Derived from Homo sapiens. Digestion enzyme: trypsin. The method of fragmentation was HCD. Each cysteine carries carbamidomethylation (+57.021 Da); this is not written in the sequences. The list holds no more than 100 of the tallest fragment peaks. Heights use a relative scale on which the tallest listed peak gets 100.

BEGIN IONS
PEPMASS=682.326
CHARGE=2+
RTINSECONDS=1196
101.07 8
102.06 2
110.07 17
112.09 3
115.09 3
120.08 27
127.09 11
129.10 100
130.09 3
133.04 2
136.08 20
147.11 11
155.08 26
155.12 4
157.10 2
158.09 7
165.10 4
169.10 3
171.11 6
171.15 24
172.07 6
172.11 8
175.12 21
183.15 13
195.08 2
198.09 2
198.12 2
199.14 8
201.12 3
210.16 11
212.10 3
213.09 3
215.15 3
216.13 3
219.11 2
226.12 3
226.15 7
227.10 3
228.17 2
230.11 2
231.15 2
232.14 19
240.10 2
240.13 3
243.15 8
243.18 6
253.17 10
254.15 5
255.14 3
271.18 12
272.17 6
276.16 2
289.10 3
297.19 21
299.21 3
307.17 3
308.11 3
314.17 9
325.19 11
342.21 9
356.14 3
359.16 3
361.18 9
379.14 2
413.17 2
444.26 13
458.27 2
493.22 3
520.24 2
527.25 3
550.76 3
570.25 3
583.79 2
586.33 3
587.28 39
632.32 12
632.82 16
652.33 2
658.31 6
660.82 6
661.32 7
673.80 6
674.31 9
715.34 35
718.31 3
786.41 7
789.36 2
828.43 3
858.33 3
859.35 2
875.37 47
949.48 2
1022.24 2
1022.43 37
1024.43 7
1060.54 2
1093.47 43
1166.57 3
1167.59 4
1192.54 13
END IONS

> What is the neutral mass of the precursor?
Neutral mass: 1362.637 Da; formula: (m/z − 1.00728) × 2.

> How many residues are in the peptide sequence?
The peptide has 12 residues.

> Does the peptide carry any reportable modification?
Yes, report carbamylation on the N-terminus.

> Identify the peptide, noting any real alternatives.
1) [Carbamyl]-KVAFCGAPEEGR: confident

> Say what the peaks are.
102.06 [immonium E] | 112.09 [immonium R-NH3] | 120.08 [immonium F] | 133.04 [immonium C(cam)] | 158.09 [y1-NH3] | 169.10 [internal-AP] | 171.11 [internal-VA] | 172.11 [b1] | 175.12 [y1] | 219.11 [internal-AF] | 226.12 [internal-GAP] | 227.10 [internal-PE] | 232.14 [y2] | 243.18 [a2] | 253.17 [b2-H2O] | 254.15 [b2-NH3] | 271.18 [b2] | 289.10 [internal-CGA] | 308.11 [internal-FC] | 325.19 [b3-NH3] | 342.21 [b3] | 356.14 [internal-PEE] | 361.18 [y3] | 379.14 [internal-AFC] | 570.25 [y5-NH3] | 587.28 [y5] | 658.31 [y6] | 673.80 [p-NH3(2+)] | 715.34 [y7] | 875.37 [y8] | 1022.43 [y9] | 1093.47 [y10] | 1192.54 [y11]

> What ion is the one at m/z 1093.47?
The peak at m/z 1093.47 is the ion y10, which here means the last 10 residues (AFCGAPEEGR), charge 1+.

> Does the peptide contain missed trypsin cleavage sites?
Missed after K1; count 1.

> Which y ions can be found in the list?
y1, y2, y3, y5, y6, y7, y8, y9, y10 and y11.

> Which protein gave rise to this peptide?
Aldehyde dehydrogenase family 16 member A1 (ALDH16A1, Q8IZ83), residues 245 to 256.